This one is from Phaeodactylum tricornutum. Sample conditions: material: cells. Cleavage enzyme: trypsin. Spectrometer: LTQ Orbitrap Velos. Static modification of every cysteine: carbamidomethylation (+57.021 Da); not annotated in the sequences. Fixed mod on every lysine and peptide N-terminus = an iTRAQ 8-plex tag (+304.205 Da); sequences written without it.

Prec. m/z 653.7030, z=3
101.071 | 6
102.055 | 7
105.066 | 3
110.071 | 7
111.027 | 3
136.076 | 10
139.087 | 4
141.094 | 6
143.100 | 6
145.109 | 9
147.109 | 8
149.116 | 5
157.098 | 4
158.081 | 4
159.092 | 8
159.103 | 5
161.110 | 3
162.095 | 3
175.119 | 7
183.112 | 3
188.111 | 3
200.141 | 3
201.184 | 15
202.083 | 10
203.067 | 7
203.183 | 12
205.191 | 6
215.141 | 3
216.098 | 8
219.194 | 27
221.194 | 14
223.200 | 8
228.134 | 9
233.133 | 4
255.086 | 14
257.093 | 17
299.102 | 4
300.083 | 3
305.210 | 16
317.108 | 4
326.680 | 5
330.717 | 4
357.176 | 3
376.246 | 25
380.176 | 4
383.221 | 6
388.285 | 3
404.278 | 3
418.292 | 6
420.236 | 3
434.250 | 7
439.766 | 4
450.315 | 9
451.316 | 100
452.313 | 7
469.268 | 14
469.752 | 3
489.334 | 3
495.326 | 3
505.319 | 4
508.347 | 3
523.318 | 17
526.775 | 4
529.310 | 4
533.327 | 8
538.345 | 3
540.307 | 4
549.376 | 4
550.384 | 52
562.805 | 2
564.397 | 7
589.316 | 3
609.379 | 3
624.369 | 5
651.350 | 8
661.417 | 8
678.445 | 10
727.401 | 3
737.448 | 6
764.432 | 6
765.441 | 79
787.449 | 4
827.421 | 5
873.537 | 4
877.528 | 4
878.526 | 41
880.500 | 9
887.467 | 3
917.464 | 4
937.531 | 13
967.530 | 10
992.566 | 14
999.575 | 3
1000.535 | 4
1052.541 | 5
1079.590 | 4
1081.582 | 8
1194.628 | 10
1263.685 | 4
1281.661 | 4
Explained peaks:
imm(Q) 101.071
imm(E) 102.055
internal NS 202.083
internal SD 203.067
internal SQ 216.098
internal LN 228.134
cleaved tag 305.210
internal NSD 317.108
b1 376.246
y1 451.316
a2 495.326
b2 523.318
y2 550.384
y8-NH3++ 589.316
a3 624.369
y3-NH3 661.417
y3 678.445
a4 737.448
b4 765.441
b5 878.526
y5 880.500
y6 967.530
b6 992.566
b7 1079.590
y7 1081.582
b8 1194.628
b9 1281.661
Peptide: AFEILNSDSQVK - 0.99
Molecular formula: C73[13C]14H143N21[15N]2O27
Mass error: -3.2 ppm
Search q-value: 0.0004
Protein's organism: Phaeodactylum tricornutum
Stretches of unproven order: E3-I4